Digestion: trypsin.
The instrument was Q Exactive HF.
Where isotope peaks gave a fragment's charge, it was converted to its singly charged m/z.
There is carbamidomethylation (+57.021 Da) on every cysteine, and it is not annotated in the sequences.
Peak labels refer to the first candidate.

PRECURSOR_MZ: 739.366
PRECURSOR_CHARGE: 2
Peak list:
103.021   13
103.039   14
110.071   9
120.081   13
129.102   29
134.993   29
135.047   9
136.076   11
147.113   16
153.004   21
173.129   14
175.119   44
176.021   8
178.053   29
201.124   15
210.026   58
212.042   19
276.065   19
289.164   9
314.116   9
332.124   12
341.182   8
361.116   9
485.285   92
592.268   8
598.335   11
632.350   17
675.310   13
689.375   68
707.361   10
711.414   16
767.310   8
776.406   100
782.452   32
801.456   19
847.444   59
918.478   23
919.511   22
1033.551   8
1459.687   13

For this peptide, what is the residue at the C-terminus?
Arginine, i.e. R.

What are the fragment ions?
y1 +R = 175.119, y4 +IFY = 598.335, y5 +L = 711.414, y6 +A = 782.452, y7 +H = 919.511, y8 +N = 1033.551, b7 = 767.310, H immonium = 110.071, F immonium = 120.081, Y immonium = 136.076

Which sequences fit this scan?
{"SDNQNHALIFYR": "99%"}

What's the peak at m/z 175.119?
m/z 175.119, ion y1, the last residue (R), charge 1+.

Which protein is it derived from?
1,3-beta-glucan synthase component FKS1 (FKS1, P38631, Saccharomyces cerevisiae), residues 1083 to 1094 (shared; other genes: 1).